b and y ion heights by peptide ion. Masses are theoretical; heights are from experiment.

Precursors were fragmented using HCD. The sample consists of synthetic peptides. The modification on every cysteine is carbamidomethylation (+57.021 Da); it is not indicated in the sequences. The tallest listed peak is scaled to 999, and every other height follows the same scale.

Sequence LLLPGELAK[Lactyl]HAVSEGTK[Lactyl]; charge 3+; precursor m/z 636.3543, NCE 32
110.071; I=79 y1^2
227.175; I=999 b2
340.259; I=48 b3
382.195; I=11 y7^2
437.312; I=2 b4
450.725; I=9 y8^2
506.246; I=22 y4
550.783; I=25 y9^2
586.301; I=30 y10^2
593.278; I=50 y5
642.843; I=51 y11^2
692.346; I=53 y6
701.409; I=2 b13^2
707.365; I=47 y12^2
735.875; I=161 y13^2
763.383; I=103 y7
784.402; I=731 y14^2
840.944; I=232 y15^2
844.965; I=6 b16^2
900.442; I=97 y8
1100.558; I=108 y9
1171.595; I=96 y10
1284.679; I=31 y11
1567.796; I=14 y14

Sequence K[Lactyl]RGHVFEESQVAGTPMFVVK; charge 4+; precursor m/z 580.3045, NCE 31
147.113; I=477 y1
173.128; I=430 y3^2
246.181; I=84 y2
276.156; I=39 b4^2
325.690; I=63 b5^2
345.250; I=84 y3
357.224; I=14 b2
360.709; I=215 y6^2
411.233; I=76 y7^2
414.246; I=31 b3
463.746; I=352 b7^2
492.318; I=129 y4
528.267; I=551 b8^2
551.305; I=207 b4
571.783; I=753 b9^2
623.359; I=122 y5
635.812; I=999 b10^2
650.373; I=219 b5
685.347; I=241 b11^2
696.863; I=49 y13^2
706.698; I=23 y19^3
720.411; I=541 y6
720.865; I=103 b12^2
749.376; I=73 b13^2
799.900; I=33 b14^2
821.459; I=60 y7
878.480; I=281 y8
884.453; I=50 y16^2
913.946; I=16 b16^2
926.484; I=125 b7
949.518; I=140 y9
987.481; I=104 b17^2
1037.015; I=35 b18^2
1048.586; I=32 y10
1055.527; I=41 b8
1142.559; I=31 b9
1270.617; I=19 b10
1440.723; I=10 b12

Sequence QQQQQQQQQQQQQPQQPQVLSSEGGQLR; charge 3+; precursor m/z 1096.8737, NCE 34
175.119; I=163 y1
257.124; I=333 b2
385.183; I=262 b3
513.242; I=160 b4
530.305; I=104 y5
641.300; I=143 b5
659.347; I=67 y6
746.379; I=128 y7
769.359; I=130 b6
833.411; I=363 y8
897.417; I=92 b7
946.495; I=326 y9
1045.564; I=105 y10
1270.675; I=999 y12
1398.734; I=90 y13
1623.845; I=275 y15

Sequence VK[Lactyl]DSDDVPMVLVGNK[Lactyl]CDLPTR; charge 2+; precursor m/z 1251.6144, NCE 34
175.119; I=450 y1
300.192; I=673 b2
373.219; I=653 y3
415.219; I=527 b3
486.303; I=999 y4
502.251; I=155 b4
732.305; I=442 b6

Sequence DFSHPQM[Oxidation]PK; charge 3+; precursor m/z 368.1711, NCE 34
147.113; I=205 y1
244.166; I=499 y2
308.660; I=172 y5^2
377.189; I=128 y6^2
391.201; I=293 y3
420.705; I=75 y7^2
519.260; I=92 y4
616.312; I=999 y5

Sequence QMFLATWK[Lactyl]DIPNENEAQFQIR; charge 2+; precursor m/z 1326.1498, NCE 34
175.119; I=85 y1
260.106; I=120 b2
288.203; I=43 y2
407.175; I=205 b3
416.262; I=43 y3
520.259; I=48 b4
563.330; I=82 y4
591.296; I=26 b5
691.389; I=43 y5
762.426; I=100 y6
891.468; I=38 y7
1005.511; I=88 y8
1134.554; I=31 y9
1193.566; I=17 b9
1248.597; I=47 y10
1306.650; I=17 b10
1345.650; I=999 y11
1458.734; I=204 y12
1573.760; I=152 y13
1773.877; I=127 y14
1959.956; I=55 y15

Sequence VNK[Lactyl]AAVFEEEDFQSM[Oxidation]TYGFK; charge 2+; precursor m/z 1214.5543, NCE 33
147.113; I=369 y1
214.119; I=494 b2
294.181; I=354 y2
351.203; I=623 y3
414.235; I=999 b3
514.266; I=301 y4
615.314; I=372 y5

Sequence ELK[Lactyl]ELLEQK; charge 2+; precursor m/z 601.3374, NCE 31
147.113; I=736 y1
243.134; I=251 b2
275.171; I=501 y2
404.214; I=346 y3
443.250; I=460 b3
464.255; I=44 b7^2
480.274; I=394 y7^2
517.298; I=641 y4
528.285; I=85 b8^2
536.816; I=46 y8^2
572.293; I=58 b4
630.382; I=625 y5
685.377; I=79 b5
759.425; I=999 y6
798.461; I=17 b6
959.541; I=378 y7
1072.625; I=32 y8

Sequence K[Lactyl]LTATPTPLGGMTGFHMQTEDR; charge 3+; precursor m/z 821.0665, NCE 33
175.119; I=155 y1
290.146; I=86 y2
314.207; I=234 b2
393.224; I=7 b7^2
415.255; I=268 b3
419.188; I=17 y3
458.701; I=23 y7^2
486.292; I=33 b4
498.292; I=13 b9^2
520.236; I=64 y4
560.746; I=17 y9^2
587.340; I=45 b5
611.269; I=33 y10^2
648.295; I=87 y5
676.790; I=14 y11^2
684.393; I=31 b6
705.300; I=36 y12^2
733.811; I=218 y13^2
779.335; I=128 y6
785.440; I=10 b7
790.353; I=76 y14^2
838.880; I=999 y15^2
889.403; I=122 y16^2
916.394; I=179 y7
937.930; I=426 y17^2
988.454; I=118 y18^2
1023.972; I=23 y19^2
1063.463; I=50 y8
1074.496; I=63 y20^2
1120.484; I=169 y9
1221.532; I=185 y10
1352.572; I=51 y11
1409.594; I=106 y12
1466.615; I=289 y13
1579.699; I=66 y14
1676.752; I=243 y15
1777.800; I=33 y16
1874.852; I=40 y17

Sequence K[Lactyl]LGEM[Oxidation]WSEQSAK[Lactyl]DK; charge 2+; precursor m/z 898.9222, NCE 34
147.113; I=216 y1
262.140; I=161 y2
314.207; I=124 b2
371.229; I=179 b3
462.256; I=137 y3
533.293; I=62 y4
620.325; I=78 y5
833.386; I=150 b6
877.426; I=999 y7
964.458; I=277 y8
1150.537; I=190 y9
1297.573; I=79 y10
1483.637; I=164 y12

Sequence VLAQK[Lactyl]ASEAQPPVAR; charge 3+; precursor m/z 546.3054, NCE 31
175.119; I=231 y1
213.160; I=419 b2
221.642; I=37 y4^2
246.156; I=85 y2
270.169; I=280 y5^2
284.197; I=25 b3
306.689; I=28 b5^2
342.208; I=13 b6^2
345.224; I=9 y3
412.255; I=28 b4
442.277; I=252 y4
450.245; I=18 b8^2
485.764; I=13 b9^2
513.272; I=44 y10^2
539.330; I=999 y5
612.372; I=76 b5
613.330; I=4 y11^2
667.389; I=134 y6
677.360; I=3 y12^2
683.409; I=119 b6
696.380; I=5 b13^2
738.426; I=52 y7
770.441; I=9 b7
867.468; I=61 y8
899.483; I=77 b8
954.500; I=20 y9
1025.537; I=13 y10